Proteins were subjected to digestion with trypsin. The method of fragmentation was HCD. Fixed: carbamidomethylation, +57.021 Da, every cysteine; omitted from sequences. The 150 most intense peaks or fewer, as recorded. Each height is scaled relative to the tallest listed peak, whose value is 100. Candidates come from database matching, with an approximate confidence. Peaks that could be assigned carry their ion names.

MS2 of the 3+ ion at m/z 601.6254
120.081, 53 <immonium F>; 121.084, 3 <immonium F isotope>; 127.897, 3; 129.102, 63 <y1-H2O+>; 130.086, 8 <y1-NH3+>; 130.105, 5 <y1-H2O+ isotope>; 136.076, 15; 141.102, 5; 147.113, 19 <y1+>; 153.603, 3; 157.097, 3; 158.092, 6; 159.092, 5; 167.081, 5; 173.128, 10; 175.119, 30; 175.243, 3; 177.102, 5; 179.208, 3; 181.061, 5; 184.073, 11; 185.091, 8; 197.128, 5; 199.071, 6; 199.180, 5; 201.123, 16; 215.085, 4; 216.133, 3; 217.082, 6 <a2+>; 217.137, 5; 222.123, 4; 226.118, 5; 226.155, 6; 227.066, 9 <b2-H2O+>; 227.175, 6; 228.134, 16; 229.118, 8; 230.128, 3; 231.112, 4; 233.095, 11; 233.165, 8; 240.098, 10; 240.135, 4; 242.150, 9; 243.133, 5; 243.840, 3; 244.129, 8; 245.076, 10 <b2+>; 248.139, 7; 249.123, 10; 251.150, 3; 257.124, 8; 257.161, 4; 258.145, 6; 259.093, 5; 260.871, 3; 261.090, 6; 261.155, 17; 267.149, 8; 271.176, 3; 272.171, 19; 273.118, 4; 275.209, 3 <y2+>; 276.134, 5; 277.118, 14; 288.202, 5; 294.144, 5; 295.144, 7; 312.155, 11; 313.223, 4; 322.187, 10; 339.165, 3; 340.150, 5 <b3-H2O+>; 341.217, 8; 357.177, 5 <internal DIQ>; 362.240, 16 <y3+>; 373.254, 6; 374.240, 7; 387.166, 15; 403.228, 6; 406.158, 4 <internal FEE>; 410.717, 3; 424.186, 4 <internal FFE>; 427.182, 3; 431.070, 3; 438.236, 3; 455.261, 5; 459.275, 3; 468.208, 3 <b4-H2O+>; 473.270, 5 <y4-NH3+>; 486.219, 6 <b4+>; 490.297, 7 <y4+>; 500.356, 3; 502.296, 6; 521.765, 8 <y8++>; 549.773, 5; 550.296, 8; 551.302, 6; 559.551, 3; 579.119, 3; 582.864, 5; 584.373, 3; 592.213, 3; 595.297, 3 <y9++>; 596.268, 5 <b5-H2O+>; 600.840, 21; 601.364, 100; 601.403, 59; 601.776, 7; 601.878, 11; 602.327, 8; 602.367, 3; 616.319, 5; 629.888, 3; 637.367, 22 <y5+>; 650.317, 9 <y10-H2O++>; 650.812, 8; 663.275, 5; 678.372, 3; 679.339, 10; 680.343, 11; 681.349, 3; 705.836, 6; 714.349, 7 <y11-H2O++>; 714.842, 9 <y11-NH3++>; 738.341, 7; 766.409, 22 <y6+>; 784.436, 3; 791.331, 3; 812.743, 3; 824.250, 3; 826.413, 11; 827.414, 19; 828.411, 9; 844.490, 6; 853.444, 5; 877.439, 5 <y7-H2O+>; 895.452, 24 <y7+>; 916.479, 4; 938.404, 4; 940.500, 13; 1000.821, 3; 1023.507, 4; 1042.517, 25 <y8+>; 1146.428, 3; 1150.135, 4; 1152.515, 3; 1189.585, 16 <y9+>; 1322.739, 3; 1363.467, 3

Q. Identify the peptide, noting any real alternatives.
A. EDIQQFFEEFQSKK (99%)

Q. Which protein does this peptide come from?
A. Putative E3 ubiquitin-protein ligase UBR7 (UBR7, Q8N806), residues 400 to 413.

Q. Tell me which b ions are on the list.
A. b2 and b4.

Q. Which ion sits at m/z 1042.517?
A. m/z 1042.517 is assigned as y8+, that is, the last 8 residues (FEEFQSKK), charge 1+.